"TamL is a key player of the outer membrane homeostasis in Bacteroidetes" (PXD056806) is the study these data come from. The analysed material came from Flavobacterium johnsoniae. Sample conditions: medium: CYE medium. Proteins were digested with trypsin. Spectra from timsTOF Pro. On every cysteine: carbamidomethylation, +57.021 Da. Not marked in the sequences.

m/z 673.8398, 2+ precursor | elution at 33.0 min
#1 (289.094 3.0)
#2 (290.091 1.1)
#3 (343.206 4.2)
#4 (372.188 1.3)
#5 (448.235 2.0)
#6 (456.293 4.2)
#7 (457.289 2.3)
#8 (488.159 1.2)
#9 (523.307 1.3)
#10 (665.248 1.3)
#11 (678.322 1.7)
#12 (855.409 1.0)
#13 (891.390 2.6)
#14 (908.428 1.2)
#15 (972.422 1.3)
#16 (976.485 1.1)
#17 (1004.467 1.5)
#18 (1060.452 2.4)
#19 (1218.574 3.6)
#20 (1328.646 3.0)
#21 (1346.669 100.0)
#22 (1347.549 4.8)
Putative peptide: KAGDQEFDLPAR
Confidence: good
Molecular formula: C58H91N17O20 | Source protein: Dipeptidyl-peptidase (SAMN05444388_103407, A0A1M5LBB3) | Order not fixed by the main ion series: A2-D4, Q5-D8, P10-R12
What each peak is: 1346.669 parent | 343.206 y3 | 456.293 y4 | 1218.574 y11 | 891.390 b8 | 1004.467 b9 | 372.188 b4